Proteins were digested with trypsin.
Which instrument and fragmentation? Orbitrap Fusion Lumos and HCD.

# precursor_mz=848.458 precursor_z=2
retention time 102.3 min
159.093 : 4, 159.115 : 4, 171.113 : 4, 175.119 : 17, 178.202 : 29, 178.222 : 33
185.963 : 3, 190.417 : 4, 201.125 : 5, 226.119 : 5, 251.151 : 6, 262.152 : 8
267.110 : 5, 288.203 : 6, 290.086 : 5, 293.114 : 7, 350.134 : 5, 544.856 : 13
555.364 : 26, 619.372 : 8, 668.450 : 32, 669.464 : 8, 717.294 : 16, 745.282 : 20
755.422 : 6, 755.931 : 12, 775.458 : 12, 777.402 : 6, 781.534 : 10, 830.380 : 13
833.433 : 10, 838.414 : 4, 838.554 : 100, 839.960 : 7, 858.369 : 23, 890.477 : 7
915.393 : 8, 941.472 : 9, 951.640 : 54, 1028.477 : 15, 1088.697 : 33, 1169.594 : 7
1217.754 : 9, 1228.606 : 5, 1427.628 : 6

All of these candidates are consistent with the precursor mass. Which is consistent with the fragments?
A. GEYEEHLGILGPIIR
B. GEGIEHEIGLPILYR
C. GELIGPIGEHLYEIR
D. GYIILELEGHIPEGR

The answer is A. Per candidate, the matched b and y ions number 16 for A, 2 for B, 3 for C and 1 for D.

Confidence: near certain
Peak assignments: int. LG at 171.113, y1 at 175.119, int. HL at 251.151, int. EH at 267.110, y2 at 288.203, int. EY at 293.114, b3 at 350.134, y10++ at 544.856, y5 at 555.364, y6 at 668.450, b6 at 745.282, y13++ at 755.422, y7 at 781.534, y8 at 838.554, precursor-NH3++ at 839.960, b7 at 858.369, b8 at 915.393, y9 at 951.640, b9 at 1028.477, y10 at 1088.697, y11 at 1217.754